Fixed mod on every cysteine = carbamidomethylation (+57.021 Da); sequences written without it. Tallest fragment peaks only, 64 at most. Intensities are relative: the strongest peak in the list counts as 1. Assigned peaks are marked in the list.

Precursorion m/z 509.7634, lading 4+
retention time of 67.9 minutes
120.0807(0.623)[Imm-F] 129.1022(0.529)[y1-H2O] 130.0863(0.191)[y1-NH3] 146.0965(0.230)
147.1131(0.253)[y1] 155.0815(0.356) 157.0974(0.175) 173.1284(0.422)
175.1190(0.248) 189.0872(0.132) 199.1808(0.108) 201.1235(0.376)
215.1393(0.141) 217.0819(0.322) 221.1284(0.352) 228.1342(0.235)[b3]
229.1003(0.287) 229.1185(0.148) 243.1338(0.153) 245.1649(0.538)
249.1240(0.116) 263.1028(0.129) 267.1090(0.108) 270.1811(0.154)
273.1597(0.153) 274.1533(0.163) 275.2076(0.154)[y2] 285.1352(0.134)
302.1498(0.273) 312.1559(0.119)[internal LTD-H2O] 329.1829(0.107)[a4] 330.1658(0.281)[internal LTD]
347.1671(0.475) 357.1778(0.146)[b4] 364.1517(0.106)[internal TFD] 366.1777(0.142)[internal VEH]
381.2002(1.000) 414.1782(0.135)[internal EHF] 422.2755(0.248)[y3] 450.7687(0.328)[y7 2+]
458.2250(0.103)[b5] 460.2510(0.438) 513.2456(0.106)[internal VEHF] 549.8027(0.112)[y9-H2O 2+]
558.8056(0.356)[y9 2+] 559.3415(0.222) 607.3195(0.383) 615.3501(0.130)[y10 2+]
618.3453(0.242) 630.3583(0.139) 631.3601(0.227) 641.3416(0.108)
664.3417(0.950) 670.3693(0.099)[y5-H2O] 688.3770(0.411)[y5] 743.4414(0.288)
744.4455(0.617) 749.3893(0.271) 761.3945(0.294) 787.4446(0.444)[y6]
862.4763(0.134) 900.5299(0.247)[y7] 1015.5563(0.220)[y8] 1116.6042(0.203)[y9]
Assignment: GGLETFDSLTDLVEHFKK
Reliability: 0.99
Lower-ranked matches: nothing close
Mods: none
Calculated mass: 2035.0262 Da
Intensity explained: 35%
Bonds covered: 12 of 17
Protein match: Tyrosine-protein phosphatase non-receptor type 6 (PTPN6, P29350)
Observed mass: 2035.024 Da

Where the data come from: Taxonomy: Homo sapiens. Conditions of this sample: clinical group: histologically normal; time: adult; material: monocytes; extract: basic reversed-phase peptide fractionation; method: basic reversed-phase fractionation, LTQ Orbitrap Elite; fraction: 04. Peptides were fragmented with HCD.